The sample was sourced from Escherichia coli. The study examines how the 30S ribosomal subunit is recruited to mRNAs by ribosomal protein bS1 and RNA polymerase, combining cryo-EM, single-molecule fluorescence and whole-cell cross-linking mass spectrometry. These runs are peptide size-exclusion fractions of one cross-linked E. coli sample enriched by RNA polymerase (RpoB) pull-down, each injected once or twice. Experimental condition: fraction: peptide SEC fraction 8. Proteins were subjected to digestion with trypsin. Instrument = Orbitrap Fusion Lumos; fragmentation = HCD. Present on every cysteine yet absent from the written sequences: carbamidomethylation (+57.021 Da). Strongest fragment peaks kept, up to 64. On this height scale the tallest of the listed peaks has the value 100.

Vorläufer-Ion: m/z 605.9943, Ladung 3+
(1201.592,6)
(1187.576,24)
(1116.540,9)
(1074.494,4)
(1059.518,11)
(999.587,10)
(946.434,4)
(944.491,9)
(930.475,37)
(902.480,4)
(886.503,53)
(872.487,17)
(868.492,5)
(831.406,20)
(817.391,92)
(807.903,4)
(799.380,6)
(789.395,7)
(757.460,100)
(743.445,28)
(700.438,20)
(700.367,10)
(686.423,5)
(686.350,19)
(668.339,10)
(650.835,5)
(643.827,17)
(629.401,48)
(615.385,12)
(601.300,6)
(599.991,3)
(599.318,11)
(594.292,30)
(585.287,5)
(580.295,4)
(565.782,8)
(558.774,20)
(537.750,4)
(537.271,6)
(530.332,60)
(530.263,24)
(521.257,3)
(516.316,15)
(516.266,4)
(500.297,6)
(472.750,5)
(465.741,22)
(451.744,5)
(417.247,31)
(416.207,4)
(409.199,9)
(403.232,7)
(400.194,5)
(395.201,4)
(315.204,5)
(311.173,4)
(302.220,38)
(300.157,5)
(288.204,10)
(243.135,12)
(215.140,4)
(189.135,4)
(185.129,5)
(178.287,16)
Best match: ERAEISMLEGAVLDIR[+14.0157]
Match confidence: about even
Competing matches: ERAEISMLEGAVLD[+14.0157]IR, less likely
The fragments leave the site open.
Protein's organism: Schistosoma japonicum
Neutral mass: 1814.961 Da
Explained peaks (top candidate):
* 189.135 = y1
* 215.140 = int EI-CO
* 243.135 = int EI
* 300.157 = int LEG
* 302.220 = y2
* 315.204 = y5 2+
* 400.194 = b7-H2O 2+
* 409.199 = b7 2+
* 417.247 = y3
* 465.741 = b8 2+
* 500.297 = y9 2+
* 521.257 = b9-H2O 2+
* 530.263 = b9 2+
* 530.332 = y4
* 558.774 = b10 2+
* 585.287 = b11-H2O 2+
* 594.292 = b11 2+
* 599.318 = b5
* 599.991 = p-H2O 3+
* 629.401 = y5
* 643.827 = b12 2+
* 668.339 = b6-H2O
* 686.350 = b6
* 700.367 = b13 2+
* 700.438 = y6
* 757.460 = y7
* 789.395 = a7
* 799.380 = b7-H2O
* 817.391 = b7
* 868.492 = y8-H2O
* 886.503 = y8
* 902.480 = a8
* 930.475 = b8
* 999.587 = y9
* 1059.518 = b9
* 1116.540 = b10
* 1187.576 = b11